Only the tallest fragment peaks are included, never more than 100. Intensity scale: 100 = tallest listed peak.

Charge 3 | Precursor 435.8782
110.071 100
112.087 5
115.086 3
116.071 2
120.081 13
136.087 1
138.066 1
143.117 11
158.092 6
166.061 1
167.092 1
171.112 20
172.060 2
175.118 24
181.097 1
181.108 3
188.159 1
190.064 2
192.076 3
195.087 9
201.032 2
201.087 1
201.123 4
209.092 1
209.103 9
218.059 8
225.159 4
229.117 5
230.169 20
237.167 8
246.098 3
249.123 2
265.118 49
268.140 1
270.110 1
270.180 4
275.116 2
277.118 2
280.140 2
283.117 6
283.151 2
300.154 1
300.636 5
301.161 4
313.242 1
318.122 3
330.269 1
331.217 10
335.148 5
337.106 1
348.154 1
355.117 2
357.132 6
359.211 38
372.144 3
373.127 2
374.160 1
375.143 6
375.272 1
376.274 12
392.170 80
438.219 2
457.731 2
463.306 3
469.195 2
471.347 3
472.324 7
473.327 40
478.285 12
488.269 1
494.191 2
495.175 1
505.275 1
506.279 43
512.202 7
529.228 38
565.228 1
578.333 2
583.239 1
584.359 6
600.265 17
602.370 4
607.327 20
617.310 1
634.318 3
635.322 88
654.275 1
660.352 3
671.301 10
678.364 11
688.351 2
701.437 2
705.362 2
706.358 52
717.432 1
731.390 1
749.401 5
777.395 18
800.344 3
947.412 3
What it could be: {"[TMT6plex]-EFEAAHGC[Carbamidomethyl]R": "99%"}
Monoisotopic mass: 1304.6135 Da
Error: -0.5 ppm
Matched intensity: 78%
Bond coverage: 8 of 8
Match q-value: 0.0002
Observed mass: 1304.613 Da
Order taken from the database: none
Fragment annotation:
immonium H 110.071
immonium R-17 112.087
immonium F 120.081
y1-17 158.092
int. HG-28 167.092
y1 175.118
int. AH-28 181.108
int. GC[Carbamidomethyl]-28 190.064
int. HG 195.087
int. EA 201.087
int. AH 209.103
int. GC[Carbamidomethyl] 218.059
whole tag 230.169
int. FE-28 249.123
y4^2+ 265.118
int. FE 277.118
int. AAH 280.140
y5^2+ 300.636
y2-17 318.122
a1 331.217
y2 335.148
int. FEA 348.154
int. HGC[Carbamidomethyl] 355.117
b1 359.211
y3-18 374.160
y3-17 375.143
y3 392.170
b6^2+ 457.731
a2 478.285
b2-18 488.269
b2 506.279
y4-17 512.202
y4 529.228
y5-17 583.239
y5 600.265
a3 607.327
b3-18 617.310
b3 635.322
y6-17 654.275
y6 671.301
a4 678.364
b4-18 688.351
b4 706.358
a5 749.401
b5 777.395
y7 800.344
y8 947.412

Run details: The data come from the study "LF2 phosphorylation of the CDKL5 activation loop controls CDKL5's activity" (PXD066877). Species: Chlamydomonas reinhardtii. Protease: trypsin. The peptide ions were fragmented by HCD.